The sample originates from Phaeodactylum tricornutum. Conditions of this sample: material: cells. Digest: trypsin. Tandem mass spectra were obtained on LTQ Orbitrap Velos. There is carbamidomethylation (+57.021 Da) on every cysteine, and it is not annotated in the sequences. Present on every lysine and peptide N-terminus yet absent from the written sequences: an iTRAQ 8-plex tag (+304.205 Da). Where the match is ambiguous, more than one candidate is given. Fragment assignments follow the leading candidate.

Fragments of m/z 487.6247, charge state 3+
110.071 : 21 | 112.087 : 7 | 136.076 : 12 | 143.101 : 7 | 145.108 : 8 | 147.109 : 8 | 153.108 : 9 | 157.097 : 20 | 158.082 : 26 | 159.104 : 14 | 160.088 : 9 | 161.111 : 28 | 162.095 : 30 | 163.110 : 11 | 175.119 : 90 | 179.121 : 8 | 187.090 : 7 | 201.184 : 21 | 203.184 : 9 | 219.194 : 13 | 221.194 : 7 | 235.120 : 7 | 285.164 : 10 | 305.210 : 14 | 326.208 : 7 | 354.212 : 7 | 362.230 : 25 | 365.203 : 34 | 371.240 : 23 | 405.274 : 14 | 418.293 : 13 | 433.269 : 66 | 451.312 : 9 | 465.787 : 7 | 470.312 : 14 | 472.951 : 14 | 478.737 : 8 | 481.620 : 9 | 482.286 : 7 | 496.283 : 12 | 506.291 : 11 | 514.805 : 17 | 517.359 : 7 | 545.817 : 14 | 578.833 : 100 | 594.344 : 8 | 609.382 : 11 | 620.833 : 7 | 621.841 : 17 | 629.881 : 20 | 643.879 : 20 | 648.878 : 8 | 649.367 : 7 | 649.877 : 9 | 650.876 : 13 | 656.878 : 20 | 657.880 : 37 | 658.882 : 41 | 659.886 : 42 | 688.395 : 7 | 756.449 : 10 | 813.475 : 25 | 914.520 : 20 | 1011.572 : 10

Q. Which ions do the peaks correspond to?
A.
175.119,y1
371.240,y3
470.312,y4
514.805,y9^2+
362.230,b1
433.269,b2
688.395,b5
496.283,b7^2+
545.817,b8^2+
594.344,b9^2+
643.879,b10^2+
354.212,y3-NH3
609.382,y5-NH3
756.449,y6-NH3
813.475,y7-NH3
914.520,y8-NH3
1011.572,y9-NH3
506.291,y9-NH3^2+
405.274,a2
481.620,parent-H2O^3+
112.087,immonium R-NH3
305.210,cleaved tag

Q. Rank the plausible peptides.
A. GAPTGFRVPVR
Confidence in the match: very high

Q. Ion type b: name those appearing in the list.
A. b1, b2, b5, b7, b8, b9 and b10.

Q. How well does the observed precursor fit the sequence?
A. Calculation gives m/z 487.6262, hence an error of -3.0 ppm.